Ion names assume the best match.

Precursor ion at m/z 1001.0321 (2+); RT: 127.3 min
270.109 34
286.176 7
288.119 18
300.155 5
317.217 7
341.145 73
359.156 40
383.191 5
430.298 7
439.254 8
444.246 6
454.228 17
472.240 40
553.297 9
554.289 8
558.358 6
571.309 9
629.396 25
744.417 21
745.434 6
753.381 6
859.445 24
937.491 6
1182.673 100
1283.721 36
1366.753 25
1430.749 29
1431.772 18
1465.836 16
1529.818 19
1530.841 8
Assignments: 270.109: b3-18, 286.176: int TAL, 288.119: b3, 317.217: y3, 341.145: b4-18, 359.156: b4, 430.298: y4, 439.254: int PLLD, 444.246: a5, 454.228: b5-18, 472.240: b5, 553.297: b6-18, 558.358: y6, 571.309: b6, 629.396: y7, 744.417: y8, 859.445: y9, 1182.673: y12, 1283.721: y13, 1366.753: y14-64, 1430.749: y14, 1529.818: y15
Sequence: DATALVM[+15.9949]TPLLDDAGALAVK
Assignment confidence: firm
Calculated monoisotopic mass: 2000.0500 Da
Mass error: -0.2 ppm
Explained intensity: 88%
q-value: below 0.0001

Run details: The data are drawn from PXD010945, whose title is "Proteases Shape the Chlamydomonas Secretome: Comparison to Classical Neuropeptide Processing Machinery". Source species: Chlamydomonas reinhardtii. The sample was digested using trypsin. Run on Orbitrap Fusion.